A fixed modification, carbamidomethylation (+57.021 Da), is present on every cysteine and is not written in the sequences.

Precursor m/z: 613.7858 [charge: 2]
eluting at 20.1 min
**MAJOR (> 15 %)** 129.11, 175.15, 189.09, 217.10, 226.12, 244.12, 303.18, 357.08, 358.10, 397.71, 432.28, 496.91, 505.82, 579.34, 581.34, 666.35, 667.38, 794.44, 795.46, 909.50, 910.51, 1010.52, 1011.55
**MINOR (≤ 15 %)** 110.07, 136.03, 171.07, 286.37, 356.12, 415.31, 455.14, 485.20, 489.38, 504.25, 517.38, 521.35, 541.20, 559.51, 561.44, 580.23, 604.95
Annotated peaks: {"175.15": "y1", "303.18": "y3", "432.28": "y4", "579.34": "y5", "666.35": "y6", "794.44": "y7", "397.71": "y7²⁺", "909.50": "y8", "1010.52": "y9", "505.82": "y9²⁺", "217.10": "b2", "496.91": "y9-H2O²⁺", "189.09": "a2", "415.31": "y4-NH3 or b4-H2O", "604.95": "precursor-H2O²⁺", "580.23": "y5 isotope", "667.38": "y6 isotope", "910.51": "y8 isotope", "1011.55": "y9 isotope"}
First choice: SETDKSFEGAR
Estimated confidence: 99%
Modified residues: none
Calculated mass: 1225.5575 Da
Precursor error: -0.4 ppm
Share of listed intensity explained: 63%
Bond coverage: 8 of 10
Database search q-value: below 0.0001
Protein match: Zinc finger E-box-binding homeobox 1 (Zeb1, Q64318)
Species: Mus musculus
Precursor neutral mass: 1225.557 Da

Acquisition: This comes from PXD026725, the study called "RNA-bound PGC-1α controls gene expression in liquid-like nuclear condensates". Organism: Mus musculus. Digestion of the proteins employed trypsin. MS2 resolution: low (0.5 m/z tolerance).